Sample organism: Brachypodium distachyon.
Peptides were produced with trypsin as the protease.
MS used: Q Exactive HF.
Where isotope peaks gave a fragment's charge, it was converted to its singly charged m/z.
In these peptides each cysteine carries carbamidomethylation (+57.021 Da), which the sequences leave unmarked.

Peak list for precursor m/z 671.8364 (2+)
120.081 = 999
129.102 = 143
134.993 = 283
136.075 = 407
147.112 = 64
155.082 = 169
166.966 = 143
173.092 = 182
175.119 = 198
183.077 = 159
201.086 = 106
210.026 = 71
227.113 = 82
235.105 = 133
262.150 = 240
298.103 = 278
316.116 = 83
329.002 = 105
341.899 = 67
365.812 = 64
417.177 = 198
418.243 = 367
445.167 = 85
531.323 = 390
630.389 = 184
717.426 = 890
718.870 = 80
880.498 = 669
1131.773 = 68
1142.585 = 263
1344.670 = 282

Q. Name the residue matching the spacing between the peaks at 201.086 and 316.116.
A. Taking the difference yields 115.030, in agreement with aspartate (D), residue mass 115.027.

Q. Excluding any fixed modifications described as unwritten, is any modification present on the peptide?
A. No modifications to list.

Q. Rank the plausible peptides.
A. {"EADFYSVLGVSR": 0.99}

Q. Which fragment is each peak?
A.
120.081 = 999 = imm F
129.102 = 143 = unassigned
134.993 = 283 = unassigned
136.075 = 407 = imm Y
147.112 = 64 = unassigned
155.082 = 169 = unassigned
166.966 = 143 = unassigned
173.092 = 182 = a2
175.119 = 198 = y1
183.077 = 159 = b2-H2O
201.086 = 106 = b2
210.026 = 71 = unassigned
227.113 = 82 = unassigned
235.105 = 133 = unassigned
262.150 = 240 = y2
298.103 = 278 = b3-H2O
316.116 = 83 = b3
329.002 = 105 = unassigned
341.899 = 67 = unassigned
365.812 = 64 = unassigned
417.177 = 198 = unassigned
418.243 = 367 = y4
445.167 = 85 = b4-H2O
531.323 = 390 = y5
630.389 = 184 = y6
717.426 = 890 = y7
718.870 = 80 = unassigned
880.498 = 669 = y8
1131.773 = 68 = unassigned
1142.585 = 263 = y10
1344.670 = 282 = unassigned